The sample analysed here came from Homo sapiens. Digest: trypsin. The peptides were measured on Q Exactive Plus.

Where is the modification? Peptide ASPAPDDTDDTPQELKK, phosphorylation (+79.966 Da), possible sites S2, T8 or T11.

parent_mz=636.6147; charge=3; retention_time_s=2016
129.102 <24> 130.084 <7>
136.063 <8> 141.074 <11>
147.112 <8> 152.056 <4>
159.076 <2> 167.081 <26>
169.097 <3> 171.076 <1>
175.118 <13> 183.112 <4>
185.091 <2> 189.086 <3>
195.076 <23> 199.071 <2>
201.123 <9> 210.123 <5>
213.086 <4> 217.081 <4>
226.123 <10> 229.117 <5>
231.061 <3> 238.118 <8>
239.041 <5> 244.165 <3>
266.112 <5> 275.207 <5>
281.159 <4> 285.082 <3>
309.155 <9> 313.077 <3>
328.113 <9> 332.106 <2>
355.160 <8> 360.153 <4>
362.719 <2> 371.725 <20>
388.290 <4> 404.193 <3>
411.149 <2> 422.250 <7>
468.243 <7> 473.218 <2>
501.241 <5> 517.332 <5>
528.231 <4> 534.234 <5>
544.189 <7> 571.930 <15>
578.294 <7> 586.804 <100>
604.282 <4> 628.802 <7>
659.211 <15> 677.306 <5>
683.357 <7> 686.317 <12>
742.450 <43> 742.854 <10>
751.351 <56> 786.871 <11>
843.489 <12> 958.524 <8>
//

The site of modification is S2; the peptide is AS(ph)PAPDDTDDTPQELKK. A modification at S2 accounts for b2 at 239.041, y13 2+ at 751.351 and y14 2+ at 786.871, whereas one at T8 does not. Fits S2, not T11: y13 2+ at 751.351, y14 2+ at 786.871 and y7 at 843.489.

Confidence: 0.99
Fragment assignments: y1-H2O (129.102) | y1-NH3 (130.084) | y1 (147.112) | b3-H3PO4 (238.118) | b2 (239.041) | y2 (275.207) | b4-H3PO4 (309.155) | int. PDD (328.113) | int. DDT (332.106) | int. PQE (355.160) | y6-H2O 2+ (362.719) | y6 2+ (371.725) | y3 (388.290) | y7 2+ (422.250) | int. PQEL (468.243) | y4 (517.332) | int. PDDTD (544.189) | int. PDDTDD (659.211) | y6 (742.450) | y13 2+ (751.351) | y14 2+ (786.871) | y7 (843.489) | y8 (958.524)